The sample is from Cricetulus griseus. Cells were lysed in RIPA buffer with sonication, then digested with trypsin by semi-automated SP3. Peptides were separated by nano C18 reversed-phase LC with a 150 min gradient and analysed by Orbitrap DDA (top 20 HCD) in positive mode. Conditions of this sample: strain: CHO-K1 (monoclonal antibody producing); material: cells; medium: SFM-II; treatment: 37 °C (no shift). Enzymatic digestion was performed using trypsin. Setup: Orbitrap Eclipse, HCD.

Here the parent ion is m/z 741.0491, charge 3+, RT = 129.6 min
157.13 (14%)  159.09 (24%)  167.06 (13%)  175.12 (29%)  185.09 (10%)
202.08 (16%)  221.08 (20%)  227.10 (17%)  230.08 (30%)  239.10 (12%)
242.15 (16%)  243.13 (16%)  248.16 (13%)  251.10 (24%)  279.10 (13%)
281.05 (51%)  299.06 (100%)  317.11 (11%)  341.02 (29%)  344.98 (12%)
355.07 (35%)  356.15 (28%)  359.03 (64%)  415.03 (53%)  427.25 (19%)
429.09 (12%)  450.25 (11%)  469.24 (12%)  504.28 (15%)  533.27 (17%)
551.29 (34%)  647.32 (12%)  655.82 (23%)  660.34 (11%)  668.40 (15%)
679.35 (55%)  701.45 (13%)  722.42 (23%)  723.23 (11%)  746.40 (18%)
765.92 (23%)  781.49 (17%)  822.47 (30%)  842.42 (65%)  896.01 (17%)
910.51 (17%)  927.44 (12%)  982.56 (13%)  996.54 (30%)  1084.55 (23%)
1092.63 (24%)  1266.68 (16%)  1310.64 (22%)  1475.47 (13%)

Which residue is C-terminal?
Lysine, i.e. K.

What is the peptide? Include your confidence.
NDSNFLSTLHEVYLQVLTK
Chance of being right: 98%
Other contenders: none

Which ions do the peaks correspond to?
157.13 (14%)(?)  159.09 (24%)(?)  167.06 (13%)(?)  175.12 (29%)(?)  185.09 (10%)(?)
202.08 (16%)(a2)  221.08 (20%)(?)  227.10 (17%)(?)  230.08 (30%)(b2)  239.10 (12%)(?)
242.15 (16%)(?)  243.13 (16%)(?)  248.16 (13%)(y2)  251.10 (24%)(?)  279.10 (13%)(?)
281.05 (51%)(?)  299.06 (100%)(?)  317.11 (11%)(b3)  341.02 (29%)(?)  344.98 (12%)(?)
355.07 (35%)(?)  356.15 (28%)(?)  359.03 (64%)(?)  415.03 (53%)(?)  427.25 (19%)(?)
429.09 (12%)(?)  450.25 (11%)(?)  469.24 (12%)(?)  504.28 (15%)(?)  533.27 (17%)(?)
551.29 (34%)(?)  647.32 (12%)(?)  655.82 (23%)(?)  660.34 (11%)(?)  668.40 (15%)(?)
679.35 (55%)(?)  701.45 (13%)(y6)  722.42 (23%)(y12++)  723.23 (11%)(?)  746.40 (18%)(?)
765.92 (23%)(y13++)  781.49 (17%)(?)  822.47 (30%)(y14++)  842.42 (65%)(?)  896.01 (17%)(y15++)
910.51 (17%)(?)  927.44 (12%)(?)  982.56 (13%)(?)  996.54 (30%)(y17++)  1084.55 (23%)(?)
1092.63 (24%)(y9)  1266.68 (16%)(?)  1310.64 (22%)(?)  1475.47 (13%)(?)
Likely interfering peptide: ALLELQLEPEELYQTFQR/3 at m/z 740.72, with 175.12 [y1] | 427.25 [b4] | 551.29 [y4] | 668.40 [b6] | 679.35 [y5] | 1310.64 [y10]